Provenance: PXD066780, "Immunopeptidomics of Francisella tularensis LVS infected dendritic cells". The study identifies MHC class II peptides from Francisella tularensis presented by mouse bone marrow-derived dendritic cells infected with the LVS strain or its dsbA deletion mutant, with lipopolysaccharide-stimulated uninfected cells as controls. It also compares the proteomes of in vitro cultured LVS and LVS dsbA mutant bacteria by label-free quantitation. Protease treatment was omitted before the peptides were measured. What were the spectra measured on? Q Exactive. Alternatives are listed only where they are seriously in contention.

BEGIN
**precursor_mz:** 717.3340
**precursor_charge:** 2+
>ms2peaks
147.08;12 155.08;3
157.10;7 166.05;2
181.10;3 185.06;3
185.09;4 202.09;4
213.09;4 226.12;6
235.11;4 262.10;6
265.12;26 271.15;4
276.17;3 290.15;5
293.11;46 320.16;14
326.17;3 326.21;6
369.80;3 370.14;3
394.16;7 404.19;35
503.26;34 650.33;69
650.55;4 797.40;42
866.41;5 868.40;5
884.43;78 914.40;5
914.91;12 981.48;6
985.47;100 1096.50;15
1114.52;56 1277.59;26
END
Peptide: GVYETSFFVNRD (confidence 0.90)
Modified residues: none
Calculated monoisotopic mass: 1432.6623 Da
Precursor mass error: -6.2 ppm
Matched intensity: 86%
Cleavages seen: 9 of 11
Protein's organism: Mus musculus
Measured neutral mass: 1432.653 Da
Peak assignments:
b2 157.10
internal-SF 235.11
internal-YE-CO 265.12
internal-NR 271.15
y2 290.15
internal-YE 293.11
b3 320.16
internal-YET 394.16
y3 404.19
y4 503.26
y5 650.33
y6 797.40
y7-H2O 866.41
y7 884.43
y8 985.47
y9-H2O 1096.50
y9 1114.52
y10 1277.59